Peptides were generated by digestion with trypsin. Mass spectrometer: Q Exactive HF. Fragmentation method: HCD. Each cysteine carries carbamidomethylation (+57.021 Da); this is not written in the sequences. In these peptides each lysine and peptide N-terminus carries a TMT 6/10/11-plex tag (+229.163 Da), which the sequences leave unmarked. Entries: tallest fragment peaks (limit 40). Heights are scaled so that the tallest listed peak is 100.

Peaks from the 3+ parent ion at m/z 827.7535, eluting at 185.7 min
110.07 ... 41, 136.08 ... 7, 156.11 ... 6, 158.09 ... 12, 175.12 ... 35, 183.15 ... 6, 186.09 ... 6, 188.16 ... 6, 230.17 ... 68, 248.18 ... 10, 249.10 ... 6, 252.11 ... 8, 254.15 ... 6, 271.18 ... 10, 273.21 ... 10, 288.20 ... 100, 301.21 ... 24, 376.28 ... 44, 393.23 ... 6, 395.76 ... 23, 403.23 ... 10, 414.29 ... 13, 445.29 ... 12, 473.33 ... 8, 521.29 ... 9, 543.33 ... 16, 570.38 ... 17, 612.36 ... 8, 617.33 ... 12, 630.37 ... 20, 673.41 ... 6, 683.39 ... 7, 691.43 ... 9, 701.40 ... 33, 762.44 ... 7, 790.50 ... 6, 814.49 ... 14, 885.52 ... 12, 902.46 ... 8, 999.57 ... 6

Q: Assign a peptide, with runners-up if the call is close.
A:
1) ALESAIANAEHNEGLDVDDLR, probability 99%

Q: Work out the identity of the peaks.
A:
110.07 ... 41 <imm. H>, 136.08 ... 7 <?>, 156.11 ... 6 <?>, 158.09 ... 12 <y1-NH3>, 175.12 ... 35 <y1>, 183.15 ... 6 <?>, 186.09 ... 6 <int AN>, 188.16 ... 6 <?>, 230.17 ... 68 <cleaved tag>, 248.18 ... 10 <?>, 249.10 ... 6 <?>, 252.11 ... 8 <int HN>, 254.15 ... 6 <?>, 271.18 ... 10 <y2-NH3>, 273.21 ... 10 <a1>, 288.20 ... 100 <y2>, 301.21 ... 24 <b1>, 376.28 ... 44 <?>, 393.23 ... 6 <?>, 395.76 ... 23 <?>, 403.23 ... 10 <y3>, 414.29 ... 13 <b2>, 445.29 ... 12 <?>, 473.33 ... 8 <?>, 521.29 ... 9 <?>, 543.33 ... 16 <b3>, 570.38 ... 17 <?>, 612.36 ... 8 <b4-H2O>, 617.33 ... 12 <y5>, 630.37 ... 20 <b4>, 673.41 ... 6 <a5>, 683.39 ... 7 <b5-H2O>, 691.43 ... 9 <?>, 701.40 ... 33 <b5>, 762.44 ... 7 <?>, 790.50 ... 6 <?>, 814.49 ... 14 <b6>, 885.52 ... 12 <b7>, 902.46 ... 8 <y8>, 999.57 ... 6 <b8>